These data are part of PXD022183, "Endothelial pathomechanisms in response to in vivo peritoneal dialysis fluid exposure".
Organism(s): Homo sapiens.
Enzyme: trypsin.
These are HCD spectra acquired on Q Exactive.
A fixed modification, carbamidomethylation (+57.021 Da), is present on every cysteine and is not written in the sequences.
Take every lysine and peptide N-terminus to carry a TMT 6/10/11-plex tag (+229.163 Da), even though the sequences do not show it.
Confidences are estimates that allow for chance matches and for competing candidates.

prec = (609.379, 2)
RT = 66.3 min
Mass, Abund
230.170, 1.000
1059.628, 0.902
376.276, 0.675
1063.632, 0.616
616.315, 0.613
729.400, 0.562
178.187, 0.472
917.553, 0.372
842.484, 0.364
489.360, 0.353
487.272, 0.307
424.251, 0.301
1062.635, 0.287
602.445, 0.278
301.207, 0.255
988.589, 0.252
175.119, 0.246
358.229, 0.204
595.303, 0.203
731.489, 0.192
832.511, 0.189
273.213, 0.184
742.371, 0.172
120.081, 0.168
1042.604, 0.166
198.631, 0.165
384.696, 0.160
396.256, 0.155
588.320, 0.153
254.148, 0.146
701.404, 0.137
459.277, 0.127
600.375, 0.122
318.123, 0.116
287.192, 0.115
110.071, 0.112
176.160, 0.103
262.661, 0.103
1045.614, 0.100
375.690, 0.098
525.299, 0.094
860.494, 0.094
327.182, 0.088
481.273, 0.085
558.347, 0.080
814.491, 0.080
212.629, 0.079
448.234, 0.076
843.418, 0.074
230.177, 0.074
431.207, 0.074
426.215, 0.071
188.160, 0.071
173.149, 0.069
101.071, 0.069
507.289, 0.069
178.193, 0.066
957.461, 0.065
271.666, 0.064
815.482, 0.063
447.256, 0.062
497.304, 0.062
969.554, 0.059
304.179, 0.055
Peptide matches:
1) AGEELLK (confidence 0.99)
Modified residues: only the fixed ones
Formula: C49[13C]8H98N10[15N]2O16
Calculated monoisotopic mass: 1216.7433 Da
Matched intensity: 46%
Bond coverage: 6 of 6
Protein match: Protein kinase C and casein kinase substrate in neurons protein 3 (PACSIN3, Q9UKS6)
Precursor neutral mass: 1216.743 Da
Labelled peaks: tag ion = 230.170, y_1 = 376.276, b_4 = 616.315, b_5 = 729.400, y_6 = 917.553, b_6 = 842.484, y_2 = 489.360, b_3 = 487.272, y_3 = 602.445, b_1 = 301.207, b_2 = 358.229, y_4 = 731.489, a_1 = 273.213, a_4 = 588.320, a_5 = 701.404, y_6^2 = 459.277, parent-18^2 = 600.375, a_6 = 814.491